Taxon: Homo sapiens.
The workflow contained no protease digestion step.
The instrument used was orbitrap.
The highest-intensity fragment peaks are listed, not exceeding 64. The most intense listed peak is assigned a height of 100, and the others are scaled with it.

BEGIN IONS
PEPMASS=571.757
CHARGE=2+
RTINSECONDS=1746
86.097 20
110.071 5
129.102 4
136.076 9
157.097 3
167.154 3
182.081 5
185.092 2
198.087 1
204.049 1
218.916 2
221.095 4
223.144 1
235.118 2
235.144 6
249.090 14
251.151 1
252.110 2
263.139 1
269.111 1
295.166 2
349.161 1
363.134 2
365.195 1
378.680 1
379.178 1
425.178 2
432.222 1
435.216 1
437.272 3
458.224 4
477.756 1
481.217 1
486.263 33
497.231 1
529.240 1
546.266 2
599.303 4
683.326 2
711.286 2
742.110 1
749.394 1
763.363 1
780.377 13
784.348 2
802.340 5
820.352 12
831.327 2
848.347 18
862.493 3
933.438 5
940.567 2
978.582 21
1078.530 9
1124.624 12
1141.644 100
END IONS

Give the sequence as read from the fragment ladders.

For the precursor at m/z 571.757 in charge state 2+, the neutral mass is 1141.499 Da.

The y series goes from the C-terminus, and its starting value is water plus a proton (19.018):
y1 182.081: +163.063 = Y
y2 295.166: +113.085 = L/I
y3 432.222: +137.056 = H
y4 546.266: +114.044 = N
y5 683.326: +137.060 = H
y6 780.377: +97.051 = P
End of the y ladder to MH+: 362.13 = a gap, left open

b ions: N-terminus first, starting mass one proton (1.007):
b2 249.090: +248.083 = perhaps M(+15.99) + T (order unknown)
b3 363.134: +114.044 = N
b ion 711.286: +348.152 = a gap, left open
b ion 848.347: +137.061 = H
Final b -> MH+ less water: 276.15 = perhaps L/I + Y (order unknown)

What the steps support is <gap 248.083>NPHNHLY; they leave the rest open. L is written for L/I.

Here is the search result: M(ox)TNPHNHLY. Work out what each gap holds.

- M(ox)T: calculated 248.083, observed 248.083
Calculated mass 1141.497 Da; observed 1141.499 Da.

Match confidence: 99%
Peaks accounted for: {"86.097": "imm. L/I", "110.071": "imm. H", "136.076": "imm. Y", "182.081": "y1+", "185.092": "b2-CH4SO+", "221.095": "a2+", "249.090": "b2+", "295.166": "y2+", "349.161": "NPH internal", "363.134": "b3+", "365.195": "NHL internal", "432.222": "y3+", "481.217": "b8++", "529.240": "y4-NH3+", "546.266": "y4+", "599.303": "PHNHL internal", "683.326": "y5+", "711.286": "b6+", "780.377": "y6+", "784.348": "b7-CH4SO+", "820.352": "a7+", "831.327": "b7-NH3+", "848.347": "b7+"}